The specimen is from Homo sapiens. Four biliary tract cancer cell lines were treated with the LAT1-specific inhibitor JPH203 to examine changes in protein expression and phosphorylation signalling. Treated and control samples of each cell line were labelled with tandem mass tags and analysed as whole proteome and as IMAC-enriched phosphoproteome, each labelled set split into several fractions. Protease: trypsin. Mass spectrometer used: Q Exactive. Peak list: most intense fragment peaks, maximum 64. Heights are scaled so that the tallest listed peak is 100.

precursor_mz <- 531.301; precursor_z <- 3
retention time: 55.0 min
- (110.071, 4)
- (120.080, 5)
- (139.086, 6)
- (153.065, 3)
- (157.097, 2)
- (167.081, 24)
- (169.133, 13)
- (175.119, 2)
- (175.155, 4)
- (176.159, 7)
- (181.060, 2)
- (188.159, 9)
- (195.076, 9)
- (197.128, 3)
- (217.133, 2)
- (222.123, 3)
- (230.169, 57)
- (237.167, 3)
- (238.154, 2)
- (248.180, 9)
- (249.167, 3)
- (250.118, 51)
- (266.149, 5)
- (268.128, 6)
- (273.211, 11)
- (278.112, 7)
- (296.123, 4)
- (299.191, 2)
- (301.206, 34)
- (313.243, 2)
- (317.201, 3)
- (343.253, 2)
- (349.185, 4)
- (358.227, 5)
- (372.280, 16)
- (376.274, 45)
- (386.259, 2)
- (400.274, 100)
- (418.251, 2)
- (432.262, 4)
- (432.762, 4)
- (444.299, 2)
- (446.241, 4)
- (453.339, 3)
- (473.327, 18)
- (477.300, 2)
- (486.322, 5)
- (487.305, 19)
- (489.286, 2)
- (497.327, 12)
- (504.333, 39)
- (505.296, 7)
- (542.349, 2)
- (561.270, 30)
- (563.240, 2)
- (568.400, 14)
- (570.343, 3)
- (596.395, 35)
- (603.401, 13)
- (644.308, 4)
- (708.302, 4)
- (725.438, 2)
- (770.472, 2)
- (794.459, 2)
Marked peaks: y1 +K[TMT6plex] 376.274, y2 +Q 504.333, y3 +V 603.401, b1 +[TMT6plex]-A 301.206, b2 +V 400.274, b3 +P 497.327, b4 +V 596.395, b5 +E 725.438, y2-H2O 486.322, y2-NH3 487.305, b6-H3PO4 794.459, a1 273.211, a2 372.280, a4 568.400, int(VP-CO) 169.133, int(VP) 197.128, cleaved tag 230.169
Leading candidate: [TMT6plex]-AVPVES[Phospho]PVQK[TMT6plex] (very strong, 99%)
Chemical formula: C63[13C]8H121N14[15N]2O22P | Theoretical neutral mass: 1590.8788 Da | Explained intensity: 60% | Cleavages seen: 8 of 9 | From protein: Adenosine 3'-phospho 5'-phosphosulfate transporter 1 (SLC35B2, Q8TB61) | Location: 422-431 | Taxon: Homo sapiens | Measured neutral mass: 1590.881 Da | Order not shown by the fragments: S6-P7